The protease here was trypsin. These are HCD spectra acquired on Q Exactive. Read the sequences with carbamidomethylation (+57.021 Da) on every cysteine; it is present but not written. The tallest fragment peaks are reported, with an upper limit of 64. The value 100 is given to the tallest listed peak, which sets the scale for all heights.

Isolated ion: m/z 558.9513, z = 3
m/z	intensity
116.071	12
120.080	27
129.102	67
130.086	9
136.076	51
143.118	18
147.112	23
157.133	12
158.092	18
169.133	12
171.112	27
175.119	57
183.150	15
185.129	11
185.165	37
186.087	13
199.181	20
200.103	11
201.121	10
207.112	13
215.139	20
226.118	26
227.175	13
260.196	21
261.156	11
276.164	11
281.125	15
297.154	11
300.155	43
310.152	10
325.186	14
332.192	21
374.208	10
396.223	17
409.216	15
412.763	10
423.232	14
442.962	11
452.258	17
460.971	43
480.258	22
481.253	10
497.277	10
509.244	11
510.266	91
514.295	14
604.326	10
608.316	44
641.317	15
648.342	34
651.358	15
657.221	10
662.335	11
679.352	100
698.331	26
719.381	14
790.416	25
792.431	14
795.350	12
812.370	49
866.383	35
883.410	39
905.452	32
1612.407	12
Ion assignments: 120.08: immonium F; 143.12: a2; 157.13: internal AI-CO; 158.09: y1-NH3; 171.11: b2; 175.12: y1; 185.13: internal AI; 186.09: internal AN; 200.10: internal AQ; 201.12: internal VT; 276.16: y2; 310.15: internal THA; 409.22: b4; 423.23: y3; 452.26: a5; 480.26: b5; 510.27: y4; 608.32: b6; 641.32: y5; 651.36: a7; 662.34: b7-NH3; 679.35: b7; 698.33: y6; 792.43: b8; 795.35: y7-NH3; 812.37: y7; 866.38: y8-NH3; 883.41: y8
Putative peptide: AVTHAQAIANGMSFTR, secure, 99%
Modifications: none
Calculated monoisotopic mass: 1673.8308 Da
Precursor mass error: +0.8 ppm
Share of listed intensity explained: 51%